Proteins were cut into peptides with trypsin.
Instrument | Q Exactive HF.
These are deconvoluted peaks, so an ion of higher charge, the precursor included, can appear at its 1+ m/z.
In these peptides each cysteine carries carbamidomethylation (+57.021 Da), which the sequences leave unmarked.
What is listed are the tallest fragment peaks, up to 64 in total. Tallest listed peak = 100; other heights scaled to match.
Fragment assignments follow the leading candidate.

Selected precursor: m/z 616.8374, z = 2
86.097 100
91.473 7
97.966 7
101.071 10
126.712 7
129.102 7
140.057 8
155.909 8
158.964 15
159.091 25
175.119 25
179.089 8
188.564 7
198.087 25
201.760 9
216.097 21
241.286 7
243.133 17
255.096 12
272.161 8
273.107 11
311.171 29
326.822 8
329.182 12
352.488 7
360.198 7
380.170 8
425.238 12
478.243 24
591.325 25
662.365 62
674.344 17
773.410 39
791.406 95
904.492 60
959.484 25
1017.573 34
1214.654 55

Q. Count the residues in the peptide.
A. 11 residues in total.

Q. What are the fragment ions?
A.
mz,ion
175.119,y1 +R
478.243,y4 +TAM
591.325,y5 +I
662.365,y6 +A
791.406,y7 +E
904.492,y8 +I
1017.573,y9 +I
216.097,b2 +QS
329.182,b3 +I
198.087,b2-H2O
311.171,b3-H2O
425.238,b4-NH3
101.071,a1
243.133,int(IE)
86.097,imm L/I

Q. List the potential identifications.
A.
1. QSIIEAITAMR (secure)

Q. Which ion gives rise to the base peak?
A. Assignment for m/z 86.097: imm L/I, i.e. the immonium ion of leucine or isoleucine.